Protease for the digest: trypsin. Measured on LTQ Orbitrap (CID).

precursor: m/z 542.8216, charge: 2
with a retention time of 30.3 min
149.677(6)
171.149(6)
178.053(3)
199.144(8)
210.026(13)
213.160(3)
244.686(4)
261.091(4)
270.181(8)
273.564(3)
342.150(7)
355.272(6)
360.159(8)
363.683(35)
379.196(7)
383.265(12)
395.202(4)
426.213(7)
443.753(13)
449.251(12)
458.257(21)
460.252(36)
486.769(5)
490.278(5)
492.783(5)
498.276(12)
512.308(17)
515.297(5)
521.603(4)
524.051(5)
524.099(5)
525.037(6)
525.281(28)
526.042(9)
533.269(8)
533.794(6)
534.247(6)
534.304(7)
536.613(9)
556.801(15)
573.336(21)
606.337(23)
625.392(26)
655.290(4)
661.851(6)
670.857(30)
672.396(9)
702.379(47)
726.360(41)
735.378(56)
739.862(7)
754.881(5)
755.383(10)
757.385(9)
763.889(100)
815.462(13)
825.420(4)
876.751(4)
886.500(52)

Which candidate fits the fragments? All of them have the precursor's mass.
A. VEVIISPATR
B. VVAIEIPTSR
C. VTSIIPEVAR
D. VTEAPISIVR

VVAIEIPTSR, listed as B.

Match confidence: almost certain
Peak assignments: a2 171.149 | b2 199.144 | b3 270.181 | a4 355.272 | b4 383.265 | y8 2+ 443.753 | y4 460.252 | b5 512.308 | prec-NH3 2+ 534.304 | y5 573.336 | b6 625.392 | y6 702.379 | y7 815.462 | y8 886.500